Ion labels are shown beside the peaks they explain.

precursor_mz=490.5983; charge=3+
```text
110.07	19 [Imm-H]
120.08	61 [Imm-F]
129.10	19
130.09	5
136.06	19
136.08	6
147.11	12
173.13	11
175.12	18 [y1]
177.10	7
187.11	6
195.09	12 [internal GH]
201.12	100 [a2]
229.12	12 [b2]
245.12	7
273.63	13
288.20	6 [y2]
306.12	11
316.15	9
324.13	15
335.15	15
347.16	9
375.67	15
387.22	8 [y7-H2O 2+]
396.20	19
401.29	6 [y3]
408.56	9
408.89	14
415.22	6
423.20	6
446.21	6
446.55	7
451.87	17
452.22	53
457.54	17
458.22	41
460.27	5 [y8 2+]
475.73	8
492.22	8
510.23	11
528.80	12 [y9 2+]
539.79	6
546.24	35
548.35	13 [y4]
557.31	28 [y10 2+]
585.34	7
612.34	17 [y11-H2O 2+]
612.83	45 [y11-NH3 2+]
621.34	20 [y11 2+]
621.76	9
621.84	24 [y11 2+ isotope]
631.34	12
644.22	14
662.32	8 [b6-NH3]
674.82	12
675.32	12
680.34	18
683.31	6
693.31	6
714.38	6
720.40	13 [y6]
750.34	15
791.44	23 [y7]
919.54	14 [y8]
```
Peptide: DIQGHKAGDFIIR
Posterior probability: 99%
PTMs: none | Calculated mass: 1468.7787 Da | Precursor mass error: -3.8 ppm | Cleavages seen: 10 of 12 | Source protein: Outer membrane protein OprG (oprG, Q9HWW1) | Position in protein: 23-35 | Protein's organism: Pseudomonas aeruginosa | Measured neutral mass: 1468.773 Da | Residues the ladder does not order: D1-I2, G8-D9

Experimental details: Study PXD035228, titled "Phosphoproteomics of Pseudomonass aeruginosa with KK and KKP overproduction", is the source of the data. Sample species: Pseudomonas aeruginosa PAO1. Sample details: strain: PAO1; genotype: overexpression of pfkA-pfkB-pfpC (KKP) from pHERD20T; treatment: L-arabinose induction; medium: LB with ampicillin. Protease for the digest: trypsin. MS/MS on Q Exactive HF, fragmentation by HCD.